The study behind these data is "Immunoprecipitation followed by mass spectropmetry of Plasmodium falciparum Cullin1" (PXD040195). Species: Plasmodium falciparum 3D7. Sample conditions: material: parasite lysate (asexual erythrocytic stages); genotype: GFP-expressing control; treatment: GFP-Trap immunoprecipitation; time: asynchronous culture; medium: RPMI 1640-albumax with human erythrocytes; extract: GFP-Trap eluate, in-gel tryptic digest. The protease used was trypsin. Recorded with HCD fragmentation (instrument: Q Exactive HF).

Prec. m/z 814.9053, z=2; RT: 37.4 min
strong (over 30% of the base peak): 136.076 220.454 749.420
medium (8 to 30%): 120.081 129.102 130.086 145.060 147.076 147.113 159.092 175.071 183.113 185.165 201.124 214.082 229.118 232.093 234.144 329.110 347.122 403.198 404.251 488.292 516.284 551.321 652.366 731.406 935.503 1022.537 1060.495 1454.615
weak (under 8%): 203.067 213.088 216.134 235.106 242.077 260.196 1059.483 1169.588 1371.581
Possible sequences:
1. LDSGSFSWPTFGISK | confident
Molecular formula: C76H109N17O23
Precursor error: +4.8 ppm
Backbone bonds with an ion: 10 of 14
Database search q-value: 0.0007
Protein's organism: Plasmodium falciparum
Observed mass: 1627.796 Da
Order not shown by the fragments: L1-D2, S3-S5, G12-I13
Peaks accounted for:
y(1) 147.113
y(2) 234.144
y(4) 404.251
y(5) 551.321
y(6) 652.366
y(7) 749.420
y(8) 935.503
y(9) 1022.537
y(10) 1169.588
b(2) 229.118
y(1)-H2O 129.102
y(1)-NH3 130.086
y(2)-H2O 216.134
y(7)-H2O 731.406
a(2) 201.124
SG internal 145.060
DS-CO internal 175.071
DS internal 203.067
SGS-H2O internal 214.082
SGS internal 232.093
SF internal 235.106
DSGS internal 347.122
PTFG internal 403.198
PTFGI internal 516.284
immonium F 120.081
immonium W 159.092